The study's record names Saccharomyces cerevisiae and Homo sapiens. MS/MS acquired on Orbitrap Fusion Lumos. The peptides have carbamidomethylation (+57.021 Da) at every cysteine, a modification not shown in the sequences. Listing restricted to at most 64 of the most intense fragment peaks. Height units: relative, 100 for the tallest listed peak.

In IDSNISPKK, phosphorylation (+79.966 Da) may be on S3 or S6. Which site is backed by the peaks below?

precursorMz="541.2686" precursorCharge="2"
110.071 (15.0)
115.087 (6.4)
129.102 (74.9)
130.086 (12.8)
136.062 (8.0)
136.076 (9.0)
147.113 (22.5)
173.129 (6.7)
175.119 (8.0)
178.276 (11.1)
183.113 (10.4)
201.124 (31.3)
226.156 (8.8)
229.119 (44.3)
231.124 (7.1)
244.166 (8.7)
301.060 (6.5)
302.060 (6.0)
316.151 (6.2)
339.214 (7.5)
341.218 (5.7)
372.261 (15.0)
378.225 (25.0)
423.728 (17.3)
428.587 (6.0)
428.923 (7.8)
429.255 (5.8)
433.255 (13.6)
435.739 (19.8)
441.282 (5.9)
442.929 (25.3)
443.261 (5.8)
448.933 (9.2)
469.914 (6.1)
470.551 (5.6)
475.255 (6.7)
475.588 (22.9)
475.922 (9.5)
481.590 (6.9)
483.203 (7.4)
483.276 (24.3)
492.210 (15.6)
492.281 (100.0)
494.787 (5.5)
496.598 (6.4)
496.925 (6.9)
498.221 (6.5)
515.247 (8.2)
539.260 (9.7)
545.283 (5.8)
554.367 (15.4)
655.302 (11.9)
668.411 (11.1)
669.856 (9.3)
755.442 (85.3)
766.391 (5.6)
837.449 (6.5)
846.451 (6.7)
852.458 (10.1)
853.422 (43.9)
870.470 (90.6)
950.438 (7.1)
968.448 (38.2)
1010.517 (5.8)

The modification sits at S6, so the peptide is IDSNIS(ph)PKK. S6 fits b3 at 316.151, y4 at 539.260 and y6 at 766.391; the alternative, S3, fails to.

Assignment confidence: 99%
Marked peaks: 492.28 [precursor-H3PO4++] | 870.47 [y8-H3PO4] | 755.44 [y7-H3PO4] | 129.10 [y1-H2O] | 229.12 [b2] | 853.42 [y7] | 968.45 [y8] | 201.12 [a2] | 378.23 [y7-H3PO4++] | 147.11 [y1] | 435.74 [y8-H3PO4++] | 554.37 [y5-H3PO4] | 372.26 [y3] | 130.09 [y1-NH3] | 668.41 [y6-H3PO4] | 539.26 [y4] | 226.16 [internal PK] | 950.44 [y8-H2O] | 837.45 [b8-H3PO4] | 316.15 [b3] | 441.28 [y4-H3PO4] | 766.39 [y6]